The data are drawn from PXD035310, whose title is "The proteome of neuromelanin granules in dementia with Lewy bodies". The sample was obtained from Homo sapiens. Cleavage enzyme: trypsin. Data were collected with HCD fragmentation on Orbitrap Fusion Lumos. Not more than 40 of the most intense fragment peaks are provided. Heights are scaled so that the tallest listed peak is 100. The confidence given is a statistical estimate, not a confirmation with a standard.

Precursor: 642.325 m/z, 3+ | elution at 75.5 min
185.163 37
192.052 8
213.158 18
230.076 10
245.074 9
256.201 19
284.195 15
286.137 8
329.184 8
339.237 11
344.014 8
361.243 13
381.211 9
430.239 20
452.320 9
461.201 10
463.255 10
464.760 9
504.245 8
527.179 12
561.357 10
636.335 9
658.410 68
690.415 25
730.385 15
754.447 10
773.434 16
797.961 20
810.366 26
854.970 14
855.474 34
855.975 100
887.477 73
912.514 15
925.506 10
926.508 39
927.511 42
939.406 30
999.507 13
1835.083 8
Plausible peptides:
  [+57.0215]-ILYM[+15.9949]TDEVNDPSLTIK, probability 0.70
Explained peaks:
  361.24 y3
  561.36 y5
  658.41 y6
  773.43 y7
  887.48 y8
  284.20 b2
  810.37 b6
  939.41 b7
  256.20 a2
  527.18 internal YM[+15.9949]TD